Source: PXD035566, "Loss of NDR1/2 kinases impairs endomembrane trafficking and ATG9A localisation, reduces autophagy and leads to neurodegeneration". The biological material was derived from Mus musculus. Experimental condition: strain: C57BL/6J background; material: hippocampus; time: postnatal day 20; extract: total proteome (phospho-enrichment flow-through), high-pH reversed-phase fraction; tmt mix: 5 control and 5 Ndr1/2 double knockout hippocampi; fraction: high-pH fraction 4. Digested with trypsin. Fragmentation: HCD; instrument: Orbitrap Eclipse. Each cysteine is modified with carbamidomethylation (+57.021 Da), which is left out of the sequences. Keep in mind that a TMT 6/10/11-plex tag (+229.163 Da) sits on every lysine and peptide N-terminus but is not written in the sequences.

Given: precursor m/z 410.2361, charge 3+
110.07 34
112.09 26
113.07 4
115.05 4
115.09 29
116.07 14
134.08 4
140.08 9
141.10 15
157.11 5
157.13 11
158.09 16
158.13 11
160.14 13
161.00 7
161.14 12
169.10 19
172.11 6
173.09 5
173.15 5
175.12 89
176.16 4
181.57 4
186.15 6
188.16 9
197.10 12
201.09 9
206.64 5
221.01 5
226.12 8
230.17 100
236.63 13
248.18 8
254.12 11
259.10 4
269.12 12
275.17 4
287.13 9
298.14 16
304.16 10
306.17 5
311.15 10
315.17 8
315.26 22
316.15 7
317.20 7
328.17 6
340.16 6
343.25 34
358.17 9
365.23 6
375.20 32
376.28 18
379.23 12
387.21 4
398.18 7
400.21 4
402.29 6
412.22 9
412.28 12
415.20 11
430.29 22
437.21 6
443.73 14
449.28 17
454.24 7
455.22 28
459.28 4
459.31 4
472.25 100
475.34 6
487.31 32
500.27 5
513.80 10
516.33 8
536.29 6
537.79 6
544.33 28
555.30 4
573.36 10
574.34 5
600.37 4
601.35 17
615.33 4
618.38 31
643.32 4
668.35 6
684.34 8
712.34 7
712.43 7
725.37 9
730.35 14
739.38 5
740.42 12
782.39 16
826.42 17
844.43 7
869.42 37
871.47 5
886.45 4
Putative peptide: LSGGGRPAER (0.99)
Calculated mass: 1227.6887 Da | Explained intensity: 61% | Bond coverage: 9 of 9 | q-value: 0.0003 | Species: Mus musculus | Neutral mass: 1227.686 Da
Interpreted peaks:
- 112.09: immonium R-NH3
- 115.05: int. GG
- 141.10: int. PA-CO
- 157.11: y1-H2O
- 158.09: y1-NH3
- 169.10: int. PA
- 173.09: int. AE-CO
- 175.12: y1
- 201.09: int. AE
- 230.17: whole tag
- 236.63: y4++
- 259.10: int. SGGG
- 287.13: y2-NH3
- 298.14: int. PAE
- 304.16: y2
- 306.17: y5-NH3++
- 315.26: a1
- 328.17: int. GGGR
- 343.25: b1
- 358.17: y3-NH3
- 375.20: y3
- 379.23: b6++
- 400.21: y8++
- 402.29: a2
- 412.28: b2-H2O
- 430.29: b2
- 443.73: y9++
- 454.24: y4-H2O
- 455.22: y4-NH3
- 459.31: a3
- 472.25: y4
- 487.31: b3
- 516.33: a4
- 544.33: b4
- 573.36: a5
- 601.35: b5
- 668.35: y6-NH3
- 725.37: y7-NH3
- 740.42: b6-NH3
- 782.39: y8-NH3
- 869.42: y9-NH3
- 886.45: y9